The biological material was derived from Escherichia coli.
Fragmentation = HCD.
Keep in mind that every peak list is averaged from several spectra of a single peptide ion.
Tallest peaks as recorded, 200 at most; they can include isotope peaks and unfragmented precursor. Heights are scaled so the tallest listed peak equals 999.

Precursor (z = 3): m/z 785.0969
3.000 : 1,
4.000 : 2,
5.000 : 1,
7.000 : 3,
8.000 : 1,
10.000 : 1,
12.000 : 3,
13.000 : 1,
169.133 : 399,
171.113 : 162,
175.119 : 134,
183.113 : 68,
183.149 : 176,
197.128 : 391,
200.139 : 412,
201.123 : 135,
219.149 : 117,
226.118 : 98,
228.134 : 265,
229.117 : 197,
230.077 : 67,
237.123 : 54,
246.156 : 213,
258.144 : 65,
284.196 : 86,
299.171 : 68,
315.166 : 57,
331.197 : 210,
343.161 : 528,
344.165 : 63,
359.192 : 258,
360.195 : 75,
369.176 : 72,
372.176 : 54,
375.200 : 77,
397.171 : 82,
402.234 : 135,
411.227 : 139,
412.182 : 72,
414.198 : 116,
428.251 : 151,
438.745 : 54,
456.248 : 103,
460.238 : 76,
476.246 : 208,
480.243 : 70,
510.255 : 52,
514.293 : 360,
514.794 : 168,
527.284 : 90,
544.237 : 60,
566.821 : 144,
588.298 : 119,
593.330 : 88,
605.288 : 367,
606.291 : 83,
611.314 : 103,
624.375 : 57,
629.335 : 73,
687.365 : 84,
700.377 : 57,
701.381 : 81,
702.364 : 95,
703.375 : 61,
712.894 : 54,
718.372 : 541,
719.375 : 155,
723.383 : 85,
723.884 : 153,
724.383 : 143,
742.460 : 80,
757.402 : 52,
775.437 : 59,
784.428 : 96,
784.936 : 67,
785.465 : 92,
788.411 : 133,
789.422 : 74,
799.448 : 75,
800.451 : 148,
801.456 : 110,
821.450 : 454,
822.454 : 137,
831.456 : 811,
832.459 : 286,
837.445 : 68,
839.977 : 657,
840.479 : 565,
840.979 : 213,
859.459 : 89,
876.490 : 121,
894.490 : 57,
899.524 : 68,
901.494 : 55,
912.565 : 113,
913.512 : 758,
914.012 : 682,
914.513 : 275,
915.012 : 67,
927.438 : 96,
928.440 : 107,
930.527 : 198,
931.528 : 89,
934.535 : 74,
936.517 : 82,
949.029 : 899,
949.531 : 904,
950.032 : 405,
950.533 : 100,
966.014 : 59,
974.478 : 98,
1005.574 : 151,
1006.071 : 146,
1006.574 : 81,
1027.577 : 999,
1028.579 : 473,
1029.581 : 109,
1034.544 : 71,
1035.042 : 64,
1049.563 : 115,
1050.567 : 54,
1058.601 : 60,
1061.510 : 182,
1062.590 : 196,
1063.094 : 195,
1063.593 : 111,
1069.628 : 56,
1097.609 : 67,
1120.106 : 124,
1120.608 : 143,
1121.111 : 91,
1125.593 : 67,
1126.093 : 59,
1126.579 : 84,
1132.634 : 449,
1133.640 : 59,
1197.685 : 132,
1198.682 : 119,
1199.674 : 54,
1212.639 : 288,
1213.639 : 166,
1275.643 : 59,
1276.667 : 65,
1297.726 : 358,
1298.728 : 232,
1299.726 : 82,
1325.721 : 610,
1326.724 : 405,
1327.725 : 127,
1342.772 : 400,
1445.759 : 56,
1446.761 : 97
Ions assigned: y1 175.119, a2 201.123, b2 229.117, y2 246.156, y3 375.200, y4 476.246, b5-H2O 510.255, y9 2+ 514.293, y9 2+ 13C 514.794, y5 605.288, y5 13C 606.291, y6 718.372, y6 13C 719.375, y7 831.456, y7 13C 832.459, y15 2+ 839.977, y15 2+ 13C 840.479, y15 2+ 13C2 840.979, y16 2+ 913.512, y16 2+ 13C 914.012, y16 2+ 13C2 914.513, y16 2+ 13C3 915.012, y8 930.527, y8 13C 931.528, y17 2+ 949.029, y17 2+ 13C 949.531, y17 2+ 13C2 950.032, y17 2+ 13C3 950.533, y18 2+ 1005.574, y18 2+ 13C 1006.071, y18 2+ 13C2 1006.574, y9 1027.577, y9 13C 1028.579, y9 13C2 1029.581, y11 1197.685, y11 13C 1198.682, y11 13C2 1199.674
Best hit: LDN[Deamidated]LAFPLRDGIPVLLETEAR
Est. probability: 99%
PTMs: deamidation on N3; Formula: C106H173N27O33; Source protein: UPF0434 protein YcaR (ycaR, P0AAZ7); Position in protein: 31-51; Species: Escherichia coli